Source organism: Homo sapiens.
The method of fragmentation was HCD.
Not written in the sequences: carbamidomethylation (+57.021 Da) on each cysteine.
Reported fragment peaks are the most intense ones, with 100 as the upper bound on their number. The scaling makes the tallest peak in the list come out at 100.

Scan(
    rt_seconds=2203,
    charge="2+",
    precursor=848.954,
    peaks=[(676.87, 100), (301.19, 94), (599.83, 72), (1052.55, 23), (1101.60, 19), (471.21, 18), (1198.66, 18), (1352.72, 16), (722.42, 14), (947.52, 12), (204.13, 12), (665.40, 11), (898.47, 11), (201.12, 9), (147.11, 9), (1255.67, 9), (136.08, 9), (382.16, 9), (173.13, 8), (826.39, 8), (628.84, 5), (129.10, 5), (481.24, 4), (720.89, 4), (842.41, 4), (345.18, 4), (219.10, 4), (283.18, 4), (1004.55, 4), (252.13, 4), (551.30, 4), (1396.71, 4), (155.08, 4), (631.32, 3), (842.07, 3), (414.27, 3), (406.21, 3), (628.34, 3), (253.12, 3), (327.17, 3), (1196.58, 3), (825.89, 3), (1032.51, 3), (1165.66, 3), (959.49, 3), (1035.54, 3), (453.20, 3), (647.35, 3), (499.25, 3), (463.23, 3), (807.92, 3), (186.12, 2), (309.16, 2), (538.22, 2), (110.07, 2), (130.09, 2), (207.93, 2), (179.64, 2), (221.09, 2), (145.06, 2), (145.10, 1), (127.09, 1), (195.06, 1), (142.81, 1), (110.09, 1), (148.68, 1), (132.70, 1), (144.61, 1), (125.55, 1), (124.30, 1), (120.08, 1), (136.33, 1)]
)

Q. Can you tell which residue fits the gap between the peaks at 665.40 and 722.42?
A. The two peaks differ by 57.02; this matches glycine (G), residue mass 57.02.

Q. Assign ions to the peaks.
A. 147.11 = y1+, 204.13 = y2+, 301.19 = y3+, 414.27 = y4+, 665.40 = y7+, 722.42 = y8+, 947.52 = y10+, 1004.55 = y11+, 1101.60 = y12+, 551.30 = y12++, 1198.66 = y13+, 599.83 = y13++, 1255.67 = y14+, 628.34 = y14++, 1352.72 = y15+, 676.87 = y15++, 201.12 = b2+, 345.18 = b4+, 499.25 = b6+, 1032.51 = b12+, 1396.71 = b16+, 129.10 = y1-H2O+, 130.09 = y1-NH3+, 186.12 = y2-H2O+, 283.18 = y3-H2O+, 327.17 = b4-H2O+, 481.24 = b6-H2O+, 173.13 = a2+, 127.09 = internal PG-CO, 145.06 = internal GS, 155.08 = internal PG, 252.13 = internal PGP, 309.16 = internal GPPG, 406.21 = internal PGPPG, 628.84 = y14++ isotope

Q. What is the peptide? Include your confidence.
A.
1. SLGSPGPPGPQGPPGLPGK, probability 99%

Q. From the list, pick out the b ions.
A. b2, b4, b6, b12 and b16.